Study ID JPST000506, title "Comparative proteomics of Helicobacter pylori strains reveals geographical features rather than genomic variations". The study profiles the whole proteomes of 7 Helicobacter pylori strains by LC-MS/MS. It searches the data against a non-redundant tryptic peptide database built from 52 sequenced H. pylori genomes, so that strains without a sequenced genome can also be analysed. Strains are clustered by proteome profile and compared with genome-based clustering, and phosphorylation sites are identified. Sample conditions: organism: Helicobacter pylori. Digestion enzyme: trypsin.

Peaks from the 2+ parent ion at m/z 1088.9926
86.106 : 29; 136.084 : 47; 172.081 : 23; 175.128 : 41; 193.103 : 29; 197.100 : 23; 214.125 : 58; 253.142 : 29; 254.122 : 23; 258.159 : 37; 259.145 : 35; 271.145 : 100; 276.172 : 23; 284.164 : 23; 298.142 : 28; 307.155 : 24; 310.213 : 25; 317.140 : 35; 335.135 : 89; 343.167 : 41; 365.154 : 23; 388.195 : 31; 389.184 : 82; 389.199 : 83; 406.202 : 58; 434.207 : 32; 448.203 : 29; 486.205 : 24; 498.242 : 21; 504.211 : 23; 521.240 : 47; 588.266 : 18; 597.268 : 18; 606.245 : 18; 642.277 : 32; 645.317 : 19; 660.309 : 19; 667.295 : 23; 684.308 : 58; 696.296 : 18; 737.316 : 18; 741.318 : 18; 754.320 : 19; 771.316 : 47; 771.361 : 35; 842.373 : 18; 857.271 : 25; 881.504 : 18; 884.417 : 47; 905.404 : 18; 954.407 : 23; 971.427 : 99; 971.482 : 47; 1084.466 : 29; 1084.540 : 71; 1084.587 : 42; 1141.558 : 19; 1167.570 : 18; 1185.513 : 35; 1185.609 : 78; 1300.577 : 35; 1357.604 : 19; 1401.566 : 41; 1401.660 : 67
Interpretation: VNGYINDTDTISLSYNMTR (high, 99%)
Explained intensity: 51%; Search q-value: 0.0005; Precursor neutral mass: 2175.971 Da; Residues whose order the peaks leave open: V1-N2, I5-D7, N16-M17, T18-R19
Identified fragments:
271.145  b3
335.135  int NGY
389.199  y3-H2O
1185.609  y10
1084.540  y9
1401.660  y12
214.125  b2
684.308  y5
884.417  y7
521.240  y4
971.482  y8
343.167  int IND
258.159  y2-H2O
259.145  y2-NH3
771.361  y6
1300.577  y11
642.277  y11-NH3^2
434.207  b4
254.122  b3-NH3
197.100  b2-NH3
276.172  y2
365.154  int SYN
504.211  y4-NH3
667.295  y5-NH3
954.407  y8-NH3
754.320  y6-NH3
1167.570  y10-H2O